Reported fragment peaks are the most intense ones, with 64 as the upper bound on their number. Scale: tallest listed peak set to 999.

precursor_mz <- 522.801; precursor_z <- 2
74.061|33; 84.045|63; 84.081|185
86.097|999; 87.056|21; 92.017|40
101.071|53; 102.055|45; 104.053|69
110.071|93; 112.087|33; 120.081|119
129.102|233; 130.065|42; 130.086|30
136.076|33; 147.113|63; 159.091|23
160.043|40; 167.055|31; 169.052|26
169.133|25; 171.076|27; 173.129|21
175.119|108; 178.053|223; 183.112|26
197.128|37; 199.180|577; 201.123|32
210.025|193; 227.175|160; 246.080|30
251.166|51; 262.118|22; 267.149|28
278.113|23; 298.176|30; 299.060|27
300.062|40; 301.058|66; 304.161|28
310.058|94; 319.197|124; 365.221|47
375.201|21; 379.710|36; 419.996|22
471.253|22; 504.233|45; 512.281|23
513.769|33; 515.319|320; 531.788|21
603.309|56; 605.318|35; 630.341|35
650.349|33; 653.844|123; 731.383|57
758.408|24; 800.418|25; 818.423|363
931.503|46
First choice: LLSTDPVTAK (0.99)
Modifications: none
Chemical formula: C46H81N11O16
Share of listed intensity explained: 60%
Backbone bonds with an ion: 7 of 9
Measured neutral mass: 1043.587 Da
Stretches of unproven order: P6-V7, T8-A9
What each peak is: imm T (74.061), imm K-17 (84.081), imm L/I (86.097), y1-18 (129.102), y1-17 (130.086), y1 (147.113), PV-28 internal (169.133), PV internal (197.128), a2 (199.180), y2-17 (201.123), b2 (227.175), PVT internal (298.176), y3 (319.197), y5 (515.319), y6 (630.341), y7 (731.383), y8-18 (800.418), y8 (818.423), y9 (931.503)

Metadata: Species listed for the study: Homo sapiens and Mus musculus. The enzyme used for digestion was trypsin. Note that the instrument was Q Exactive.